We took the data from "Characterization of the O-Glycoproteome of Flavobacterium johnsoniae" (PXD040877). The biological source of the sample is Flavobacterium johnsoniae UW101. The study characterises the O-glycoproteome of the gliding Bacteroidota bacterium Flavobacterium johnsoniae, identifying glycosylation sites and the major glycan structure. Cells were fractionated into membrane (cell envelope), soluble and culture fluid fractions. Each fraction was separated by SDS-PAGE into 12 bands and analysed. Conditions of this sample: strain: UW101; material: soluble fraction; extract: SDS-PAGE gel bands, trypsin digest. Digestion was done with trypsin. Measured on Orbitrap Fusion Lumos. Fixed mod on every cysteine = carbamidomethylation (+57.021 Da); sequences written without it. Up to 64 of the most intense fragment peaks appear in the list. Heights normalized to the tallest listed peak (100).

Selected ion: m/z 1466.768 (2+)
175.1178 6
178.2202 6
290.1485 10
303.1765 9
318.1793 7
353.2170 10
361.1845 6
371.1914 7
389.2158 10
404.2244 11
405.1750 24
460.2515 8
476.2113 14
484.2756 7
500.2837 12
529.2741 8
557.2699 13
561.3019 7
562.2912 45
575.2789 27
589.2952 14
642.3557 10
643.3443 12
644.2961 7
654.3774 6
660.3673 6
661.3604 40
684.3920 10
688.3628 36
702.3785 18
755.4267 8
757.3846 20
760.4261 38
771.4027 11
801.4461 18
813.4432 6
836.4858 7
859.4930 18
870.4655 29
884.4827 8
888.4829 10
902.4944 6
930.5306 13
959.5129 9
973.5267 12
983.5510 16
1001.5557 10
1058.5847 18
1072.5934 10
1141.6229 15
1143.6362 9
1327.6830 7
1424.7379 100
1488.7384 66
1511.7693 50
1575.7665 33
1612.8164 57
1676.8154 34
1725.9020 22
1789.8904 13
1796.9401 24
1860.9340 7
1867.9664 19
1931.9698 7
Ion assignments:
mz,ion
175.1178,y1
290.1485,internal AFA
303.1765,y2
318.1793,b3
361.1845,internal AFAA
371.1914,internal AADI
389.2158,b4
404.2244,y3
405.1750,internal FAAD
460.2515,b5
557.2699,b6-H2O
562.2912,y5
575.2789,b6
643.3443,y6-H2O
660.3673,a7
661.3604,y6
688.3628,b7
760.4261,y7
801.4461,b8
859.4930,y8
870.4655,b9-H2O
888.4829,b9
930.5306,y9
983.5510,b10-H2O
1001.5557,b10
1058.5847,y11
1072.5934,b11
1141.6229,y12-CH4SO
1143.6362,b12
1327.6830,y14-CH4SO
1424.7379,y15-CH4SO
1488.7384,y15
1511.7693,y16-CH4SO
1575.7665,y16
1612.8164,y17-CH4SO
1676.8154,y17
1725.9020,y18-CH4SO
1789.8904,y18
1796.9401,y19-CH4SO
1860.9340,y19
1867.9664,y20-CH4SO
1931.9698,b20
Top hit: VAFAADILSLAALTSPGEM[Oxidation]GAAVVVGTTQR
Confidence in the match: very high, 99%
PTMs: oxidation on M19 | Elemental formula: C128H214N34O42S | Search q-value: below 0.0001 | Protein: Glycine dehydrogenase (decarboxylating) (gcvP, A5FMT0) | Position in protein: 239-268 | Residues whose order the peaks leave open: V1-F3, P16-M19, G26-T27